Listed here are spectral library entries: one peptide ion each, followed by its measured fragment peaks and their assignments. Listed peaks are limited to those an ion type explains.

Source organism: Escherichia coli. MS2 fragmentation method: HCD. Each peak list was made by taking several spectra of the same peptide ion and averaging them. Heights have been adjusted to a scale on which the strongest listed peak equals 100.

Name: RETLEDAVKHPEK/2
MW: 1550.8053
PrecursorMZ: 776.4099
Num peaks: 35
110.072 9 immonium H
129.103 23 y1-H2O
130.087 9 y1-NH3
147.113 23 y1
199.109 8 int(PE-CO)
227.103 21 int(PE)
235.120 8 int(HP)
245.078 3 int(ED)
258.145 6 y2-H2O
276.156 8 y2
346.153 4 int(HPE-H2O)
355.199 7 y3-H2O
364.162 2 int(HPE)
373.209 100 y3
492.258 15 y4-H2O
500.284 6 b4
510.268 15 y4
581.305 60 b10-H2O^2
590.310 6 b10^2
629.328 4 b5
638.361 3 y5
638.838 7 b11^2
694.852 2 b12-NH3^2
703.361 14 b12^2
727.329 3 b6-NH3
744.354 31 b6
767.410 15 prec-H2O^2
808.472 7 y7
815.393 4 b7
886.469 4 a8
914.460 9 b8
1042.555 42 b9
1151.619 17 a10
1161.604 25 b10-H2O
1179.615 51 b10
Match confidence: 0.99

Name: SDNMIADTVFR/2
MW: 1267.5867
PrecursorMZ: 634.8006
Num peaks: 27
88.040 4 immonium D
104.053 5 immonium M
120.081 17 immonium F
175.071 8 a2
175.119 21 y1
201.123 3 int(TV)
203.066 17 b2
218.095 9 int(NM-CO)
230.077 5 int(DN)
246.090 8 int(NM)
289.113 6 a3
299.098 5 b3-H2O
305.160 6 y2-NH3
317.109 60 b3
322.187 6 y2
359.173 3 int(NMI)
420.153 4 a4
421.255 2 y3
431.122 3 b4-NH3
448.149 16 b4
522.303 34 y4
637.329 20 y5
690.358 2 y6-H2O
708.367 100 y6
821.450 58 y7
952.489 13 y8
1066.527 4 y9
Match confidence: 0.99

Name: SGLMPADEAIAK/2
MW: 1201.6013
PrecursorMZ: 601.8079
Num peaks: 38
102.056 2 immonium E
104.053 14 immonium M
129.103 7 y1-H2O
130.087 3 y1-NH3
141.102 3 int(PA-CO)
143.118 9 int(GL-CO)
145.061 5 b2
147.113 7 y1
159.077 3 int(AD-CO)
169.098 4 int(PA)
171.113 4 int(GL)
183.077 2 int(EA-H2O)
187.072 1 int(AD)
200.140 3 y2-H2O
201.087 2 int(EA)
201.124 3 y2-NH3
218.150 8 y2
230.150 7 a3
240.135 2 b3-H2O
258.146 100 b3
284.125 15 int(PAD)
331.235 6 y3
361.191 2 a4
387.152 3 int(ADEA)
389.186 2 b4
402.272 7 y4
407.720 28 y8^2
413.168 11 int(PADE)
429.199 2 int(DEAI)
473.241 3 y9^2
484.205 36 int(PADEA)
531.315 7 y5
597.289 16 int(PADEAI)
646.342 7 y6
717.379 11 y7
796.423 2 y8-H2O
814.432 95 y8
945.473 10 y9
Match confidence: 0.99